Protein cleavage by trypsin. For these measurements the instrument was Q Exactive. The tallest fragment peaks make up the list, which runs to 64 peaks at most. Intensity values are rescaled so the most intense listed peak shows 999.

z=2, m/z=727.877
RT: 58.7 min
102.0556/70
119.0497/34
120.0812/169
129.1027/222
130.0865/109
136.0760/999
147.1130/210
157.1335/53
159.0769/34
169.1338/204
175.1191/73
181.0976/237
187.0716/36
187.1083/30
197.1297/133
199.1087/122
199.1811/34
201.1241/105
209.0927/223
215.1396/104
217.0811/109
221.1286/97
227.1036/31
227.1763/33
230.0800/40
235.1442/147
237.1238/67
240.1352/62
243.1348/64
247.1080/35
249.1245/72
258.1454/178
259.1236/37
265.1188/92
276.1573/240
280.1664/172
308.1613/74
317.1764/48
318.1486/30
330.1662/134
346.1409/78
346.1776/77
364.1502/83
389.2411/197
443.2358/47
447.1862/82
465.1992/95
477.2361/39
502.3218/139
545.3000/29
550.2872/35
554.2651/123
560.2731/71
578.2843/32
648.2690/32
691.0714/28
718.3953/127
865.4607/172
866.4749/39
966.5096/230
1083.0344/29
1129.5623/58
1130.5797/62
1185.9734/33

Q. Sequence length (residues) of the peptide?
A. It contains 12 residues.

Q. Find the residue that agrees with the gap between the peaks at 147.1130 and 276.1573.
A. With a residue mass of 129.0426, glutamate (E) matches the gap of 129.0443.

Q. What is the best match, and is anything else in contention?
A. {"EPVYTFSEIIEK": "very strong, 99%"}

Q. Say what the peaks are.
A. 102.0556 -> a1 | 120.0812 -> F immonium | 129.1027 -> y1-H2O | 130.0865 -> y1-NH3 | 136.0760 -> Y immonium | 147.1130 -> y1 | 169.1338 -> internal PV-CO | 197.1297 -> internal PV | 199.1087 -> a2 | 199.1811 -> internal II-CO | 209.0927 -> b2-H2O | 215.1396 -> internal EI-CO | 217.0811 -> internal SE | 221.1286 -> internal TF-CO | 227.1036 -> b2 | 227.1763 -> internal II | 237.1238 -> internal YT-CO | 243.1348 -> internal EI | 247.1080 -> internal YT-H2O | 249.1245 -> internal TF | 258.1454 -> y2-H2O | 265.1188 -> internal YT | 276.1573 -> y2 | 308.1613 -> b3-H2O | 330.1662 -> internal SEI | 346.1409 -> internal FSE-H2O | 364.1502 -> internal FSE | 389.2411 -> y3 | 465.1992 -> internal TFSE | 477.2361 -> internal FSEI | 502.3218 -> y4 | 718.3953 -> y6 | 865.4607 -> y7 | 966.5096 -> y8 | 1129.5623 -> y9

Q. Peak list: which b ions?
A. b2.

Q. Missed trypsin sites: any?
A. No.

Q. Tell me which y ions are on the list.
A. y1, y2, y3, y4, y6, y7, y8 and y9.

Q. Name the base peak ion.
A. The peak at m/z 136.0760 is Y immonium: the immonium ion of tyrosine.